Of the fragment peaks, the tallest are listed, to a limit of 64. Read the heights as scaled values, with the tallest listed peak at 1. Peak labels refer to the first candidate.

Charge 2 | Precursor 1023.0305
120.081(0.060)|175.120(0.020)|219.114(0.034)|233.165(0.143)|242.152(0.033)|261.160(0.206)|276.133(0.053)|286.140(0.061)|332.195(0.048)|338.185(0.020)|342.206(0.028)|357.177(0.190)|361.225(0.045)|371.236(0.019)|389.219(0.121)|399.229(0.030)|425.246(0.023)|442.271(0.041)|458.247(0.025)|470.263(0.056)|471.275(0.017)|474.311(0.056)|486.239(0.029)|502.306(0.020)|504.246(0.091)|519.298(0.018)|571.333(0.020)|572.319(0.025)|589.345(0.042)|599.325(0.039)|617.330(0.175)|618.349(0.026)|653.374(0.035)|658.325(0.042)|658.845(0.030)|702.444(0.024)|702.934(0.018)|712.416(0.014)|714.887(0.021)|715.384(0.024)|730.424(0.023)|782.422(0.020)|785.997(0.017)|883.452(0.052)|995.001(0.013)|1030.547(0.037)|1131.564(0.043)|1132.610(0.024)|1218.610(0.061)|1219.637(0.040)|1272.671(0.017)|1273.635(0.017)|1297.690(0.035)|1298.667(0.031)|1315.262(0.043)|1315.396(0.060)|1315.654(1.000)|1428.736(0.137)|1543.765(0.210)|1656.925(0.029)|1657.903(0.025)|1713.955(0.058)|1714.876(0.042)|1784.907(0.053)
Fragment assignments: y1 = 175.120 | y2 = 338.185 | y5 = 653.374 | y7 = 883.452 | y9 = 1131.564 | y10 = 1218.610 | y11 = 1315.654 | y11++ = 658.325 | y12 = 1428.736 | y13 = 1543.765 | y16 = 1784.907 | b2 = 261.160 | b3 = 332.195 | b4 = 389.219 | b5 = 502.306 | b6 = 617.330 | b7 = 730.424 | b6-H2O = 599.325 | b7-H2O = 712.416 | a2 = 233.165 | a4 = 361.225 | a5 = 474.311 | FA internal = 219.114 | AGL internal = 242.152 | FAG internal = 276.133 | GLD internal = 286.140 | AGLD internal = 357.177 | imm F = 120.081
First choice: IFAGLDLPSTFTETTLYR 0.99
Calculated monoisotopic mass: 2044.0517 Da | Error: -2.6 ppm | Intensity explained: 73% | Bond coverage: 12 of 17 | Protein's organism: Homo sapiens | Precursor neutral mass: 2044.046 Da

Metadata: Organism(s): Homo sapiens. Fragmentation technique: HCD.